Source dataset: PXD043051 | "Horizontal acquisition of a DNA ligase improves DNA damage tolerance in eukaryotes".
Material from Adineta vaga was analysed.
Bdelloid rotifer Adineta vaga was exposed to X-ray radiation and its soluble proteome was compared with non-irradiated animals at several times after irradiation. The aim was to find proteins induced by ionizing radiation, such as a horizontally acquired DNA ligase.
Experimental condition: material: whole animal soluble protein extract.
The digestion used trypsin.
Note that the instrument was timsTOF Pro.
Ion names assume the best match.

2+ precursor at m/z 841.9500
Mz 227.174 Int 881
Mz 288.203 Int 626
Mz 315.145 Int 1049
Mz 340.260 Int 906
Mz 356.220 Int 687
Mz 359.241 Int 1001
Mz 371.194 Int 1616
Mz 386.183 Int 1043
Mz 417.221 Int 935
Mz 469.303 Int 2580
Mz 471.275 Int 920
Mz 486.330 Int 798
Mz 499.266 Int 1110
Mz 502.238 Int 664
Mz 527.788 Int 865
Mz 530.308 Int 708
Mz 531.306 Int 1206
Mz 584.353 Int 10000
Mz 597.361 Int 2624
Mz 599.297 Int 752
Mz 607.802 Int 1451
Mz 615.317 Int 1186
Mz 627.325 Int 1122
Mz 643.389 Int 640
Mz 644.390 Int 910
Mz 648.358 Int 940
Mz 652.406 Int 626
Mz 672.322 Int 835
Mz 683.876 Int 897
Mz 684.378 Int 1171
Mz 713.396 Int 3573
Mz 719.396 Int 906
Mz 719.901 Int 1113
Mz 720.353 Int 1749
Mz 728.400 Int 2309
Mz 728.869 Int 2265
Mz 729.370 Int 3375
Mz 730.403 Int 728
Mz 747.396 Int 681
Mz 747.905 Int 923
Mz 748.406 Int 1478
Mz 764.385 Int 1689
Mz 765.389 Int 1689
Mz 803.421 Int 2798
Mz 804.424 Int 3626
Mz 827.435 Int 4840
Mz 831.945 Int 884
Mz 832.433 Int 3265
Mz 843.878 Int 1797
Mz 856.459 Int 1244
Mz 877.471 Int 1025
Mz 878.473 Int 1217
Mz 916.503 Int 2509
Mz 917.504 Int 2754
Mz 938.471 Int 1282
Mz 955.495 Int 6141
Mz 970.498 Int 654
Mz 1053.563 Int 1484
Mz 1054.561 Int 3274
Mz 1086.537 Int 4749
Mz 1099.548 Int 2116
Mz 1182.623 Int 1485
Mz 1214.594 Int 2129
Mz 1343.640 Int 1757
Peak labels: y2 (288.20), y3 (359.24), y5 (584.35), y6 (713.40), y7 (827.44), y8 (955.50), y9 (1086.54), y10 (1214.59), y10(2+) (607.80), y11 (1343.64), y11(2+) (672.32), y12(2+) (728.87), b2 (227.17), b3 (340.26), b4 (469.30), b5 (597.36), b6 (728.40), b7 (856.46), b8 (970.50), b9 (1099.55), y8-NH3 (938.47), y12-NH3(2+) (720.35), ILE internal (356.22), LEQ internal (371.19), y12(2+) isotope (729.37)
Putative IDs:
* LILEQMQNEPQALR	99%
Modified residues: none | Molecular formula: C72H123N21O23S | Matched intensity: 54% | Cleavages seen: 10 of 13 | Order taken from the database: P10-Q11, L13-R14